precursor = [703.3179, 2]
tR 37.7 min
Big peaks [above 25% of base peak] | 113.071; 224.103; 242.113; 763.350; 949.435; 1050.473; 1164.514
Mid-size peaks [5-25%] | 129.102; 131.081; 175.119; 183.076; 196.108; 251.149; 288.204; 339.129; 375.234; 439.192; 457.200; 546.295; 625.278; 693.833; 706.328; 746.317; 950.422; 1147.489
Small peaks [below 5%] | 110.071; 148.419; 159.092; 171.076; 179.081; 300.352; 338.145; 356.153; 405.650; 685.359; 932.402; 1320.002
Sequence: (ac)-AQNTWGC(cam)GNSLR
Confidence: 80%
Peak assignments: {"y1": 175.119, "y2": 288.204, "y3": 375.234, "y5": 546.295, "y6": 706.328, "y7": 763.350, "y8": 949.435, "y9": 1050.473, "y10": 1164.514, "b2": 242.113, "b3": 356.153, "b4": 457.200, "y7-NH3": 746.317, "y8-NH3": 932.402, "y10-NH3": 1147.489, "b2-H2O": 224.103, "b3-H2O": 338.145, "b3-NH3": 339.129, "b4-H2O": 439.192, "b5-H2O": 625.278, "imm W": 159.092}

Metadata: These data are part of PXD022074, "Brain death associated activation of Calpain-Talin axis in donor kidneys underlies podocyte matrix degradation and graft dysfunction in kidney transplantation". Sample from Homo sapiens. Cleavage enzyme: trypsin. Mass spectrometer used: Q Exactive HF.